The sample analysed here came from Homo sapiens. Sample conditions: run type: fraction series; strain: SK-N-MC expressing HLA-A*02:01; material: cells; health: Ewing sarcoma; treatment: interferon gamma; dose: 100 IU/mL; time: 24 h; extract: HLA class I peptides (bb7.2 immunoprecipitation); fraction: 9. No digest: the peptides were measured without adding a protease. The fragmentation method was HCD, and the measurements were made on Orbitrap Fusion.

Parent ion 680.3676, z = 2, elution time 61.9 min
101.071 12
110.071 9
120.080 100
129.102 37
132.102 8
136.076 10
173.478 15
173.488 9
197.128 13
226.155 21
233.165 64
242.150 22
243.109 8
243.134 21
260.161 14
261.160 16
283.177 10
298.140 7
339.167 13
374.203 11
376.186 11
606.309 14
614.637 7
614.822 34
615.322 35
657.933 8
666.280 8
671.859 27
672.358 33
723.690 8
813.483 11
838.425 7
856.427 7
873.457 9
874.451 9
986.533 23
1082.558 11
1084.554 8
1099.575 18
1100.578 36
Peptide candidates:
* FLDNGPKTINQI - very strong
Chemical formula: C61H98N16O19; Bond coverage: 6 of 11; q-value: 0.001; Observed mass: 1358.721 Da; Residues whose order the peaks leave open: F1-L2, N4-G5, P6-I9
Matched peaks: Q immonium = 101.071, F immonium = 120.080, y(1) = 132.102, int. PK = 226.155, a(2) = 233.165, y(2)-H2O = 242.150, int. NQ = 243.109, y(2)-NH3 = 243.134, y(2) = 260.161, b(2) = 261.160, int. GPK = 283.177, y(3) = 374.203, b(3) = 376.186, b(11)-NH3²⁺ = 606.309, b(11)²⁺ = 614.822, b(11)²⁺ iso1 = 615.322, precursor-NH3²⁺ = 671.859, precursor-NH3²⁺ iso1 = 672.358, y(7) = 813.483, b(8)-NH3 = 856.427, b(9) = 986.533, b(10)-H2O = 1082.558, y(10) = 1099.575, b(10) = 1100.578